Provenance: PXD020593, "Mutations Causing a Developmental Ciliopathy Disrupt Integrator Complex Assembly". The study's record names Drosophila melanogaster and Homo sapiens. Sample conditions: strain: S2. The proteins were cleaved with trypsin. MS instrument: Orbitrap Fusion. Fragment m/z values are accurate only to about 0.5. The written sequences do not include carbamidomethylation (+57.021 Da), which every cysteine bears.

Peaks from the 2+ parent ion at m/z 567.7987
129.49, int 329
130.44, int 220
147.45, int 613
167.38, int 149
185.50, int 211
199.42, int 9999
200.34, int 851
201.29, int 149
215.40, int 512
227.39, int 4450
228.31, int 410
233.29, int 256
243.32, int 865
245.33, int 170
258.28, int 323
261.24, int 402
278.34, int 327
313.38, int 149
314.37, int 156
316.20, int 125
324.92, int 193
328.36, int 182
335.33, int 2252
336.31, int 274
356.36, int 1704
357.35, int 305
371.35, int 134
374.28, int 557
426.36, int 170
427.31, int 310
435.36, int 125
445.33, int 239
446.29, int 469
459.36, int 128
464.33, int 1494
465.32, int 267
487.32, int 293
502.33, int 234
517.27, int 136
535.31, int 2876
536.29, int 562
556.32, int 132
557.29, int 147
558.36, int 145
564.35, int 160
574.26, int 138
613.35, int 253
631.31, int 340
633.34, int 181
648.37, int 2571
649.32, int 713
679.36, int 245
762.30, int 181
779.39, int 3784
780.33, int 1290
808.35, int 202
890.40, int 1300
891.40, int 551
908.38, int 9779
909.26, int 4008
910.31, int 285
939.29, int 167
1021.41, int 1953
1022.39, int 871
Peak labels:
mz,ion
278.34,y2+ +MK
335.33,y3+ +G
464.33,y4+ +E
535.31,y5+ +A
648.37,y6+ +L
779.39,y7+ +M
908.38,y8+ +E
1021.41,y9+ +L
227.39,b2+ +LL
356.36,b3+ +E
487.32,b4+ +M
261.24,y2-NH3+
446.29,y4-H2O+
631.31,y6-NH3+
890.40,y8-H2O+
199.42,a2+
357.35,b3+ iso1
465.32,y4+ iso1
536.29,y5+ iso1
649.32,y6+ iso1
780.33,y7+ iso1
909.26,y8+ iso1
1022.39,y9+ iso1
Hits:
* LLEMLAEGMK (almost certain, 99%)
Molecular formula: C49H87N11O15S2 | Calculated mass: 1133.5825 Da | Mass error: +0.3 ppm | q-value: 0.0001 | From protein: Integrator complex subunit 10 (IntS10, Q9VZM7) | Protein positions: 153-162 | Order taken from the database: M9-K10